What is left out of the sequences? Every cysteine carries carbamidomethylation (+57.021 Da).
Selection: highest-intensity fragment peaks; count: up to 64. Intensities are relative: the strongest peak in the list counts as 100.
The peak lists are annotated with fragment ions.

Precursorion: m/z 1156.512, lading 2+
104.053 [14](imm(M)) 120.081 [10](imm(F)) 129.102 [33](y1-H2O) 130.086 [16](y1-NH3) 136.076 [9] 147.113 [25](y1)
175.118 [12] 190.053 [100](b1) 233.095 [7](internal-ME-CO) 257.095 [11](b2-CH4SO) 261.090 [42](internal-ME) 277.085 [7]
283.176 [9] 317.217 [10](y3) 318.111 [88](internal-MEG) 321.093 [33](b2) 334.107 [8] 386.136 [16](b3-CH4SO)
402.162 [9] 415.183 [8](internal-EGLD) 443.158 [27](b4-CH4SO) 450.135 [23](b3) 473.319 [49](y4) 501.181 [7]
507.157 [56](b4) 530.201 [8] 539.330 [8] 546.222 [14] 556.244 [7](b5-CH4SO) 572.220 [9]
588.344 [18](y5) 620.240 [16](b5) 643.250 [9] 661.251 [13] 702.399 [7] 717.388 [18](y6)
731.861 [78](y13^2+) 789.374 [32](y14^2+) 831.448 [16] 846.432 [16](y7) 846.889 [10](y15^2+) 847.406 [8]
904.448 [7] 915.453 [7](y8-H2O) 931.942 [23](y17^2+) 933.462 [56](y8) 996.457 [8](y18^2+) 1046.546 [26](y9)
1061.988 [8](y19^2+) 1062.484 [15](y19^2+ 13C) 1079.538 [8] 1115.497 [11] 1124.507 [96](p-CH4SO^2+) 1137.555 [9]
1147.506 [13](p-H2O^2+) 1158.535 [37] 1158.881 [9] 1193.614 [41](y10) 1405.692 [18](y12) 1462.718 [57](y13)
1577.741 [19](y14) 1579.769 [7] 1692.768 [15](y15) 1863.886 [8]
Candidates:
* [Acetyl]-M[Oxidation]MEGLDDGPDFLSEEDRGLK | 0.95
Bond coverage: 17 of 19
Protein match: Sorting nexin-6 (SNX6, Q9UNH7)
Order taken from the database: P9-D10, G18-L19

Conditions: The sample originates from Homo sapiens. Digestion protease: trypsin. The technique used to fragment the peptides was HCD.